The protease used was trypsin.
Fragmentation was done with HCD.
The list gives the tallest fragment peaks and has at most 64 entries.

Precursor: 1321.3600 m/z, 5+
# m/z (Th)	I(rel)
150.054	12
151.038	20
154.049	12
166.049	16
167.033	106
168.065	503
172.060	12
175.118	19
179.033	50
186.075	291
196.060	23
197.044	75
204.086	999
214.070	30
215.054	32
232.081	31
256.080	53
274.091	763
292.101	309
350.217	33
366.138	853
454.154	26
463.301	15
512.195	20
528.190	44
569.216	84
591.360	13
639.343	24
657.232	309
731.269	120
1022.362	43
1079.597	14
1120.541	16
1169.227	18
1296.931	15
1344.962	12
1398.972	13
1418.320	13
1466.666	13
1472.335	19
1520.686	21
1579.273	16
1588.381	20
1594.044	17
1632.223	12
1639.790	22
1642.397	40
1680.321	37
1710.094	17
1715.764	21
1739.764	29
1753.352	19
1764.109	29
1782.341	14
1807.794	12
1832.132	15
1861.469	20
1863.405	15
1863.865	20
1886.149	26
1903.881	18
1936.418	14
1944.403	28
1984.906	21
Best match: VIHLQFNNIASITDDTFC[+57.0215]KANDTSYIR plus an N-glycan near 3446 Da; its composition is open (confidence 90%)
Precursor neutral mass: 6601.764 Da
Interpreted peaks: 175.118 -> y1 | 639.343 -> y5 | 350.217 -> b3 | 463.301 -> b4 | 591.360 -> b5 | 1079.597 -> b9 | 168.065 -> ox HexNAc-2H2O | 186.075 -> ox HexNAc-H2O | 204.086 -> ox HexNAc | 274.091 -> ox NeuAc-H2O | 292.101 -> ox NeuAc | 366.138 -> ox HexHexNAc | 512.195 -> ox HexHexNAcFuc | 528.190 -> ox Hex2HexNAc | 657.232 -> ox HexHexNAcNeuAc | 1120.541 -> Y1^3 | 1169.227 -> Y1+Fuc^3 | 1680.321 -> Y1^2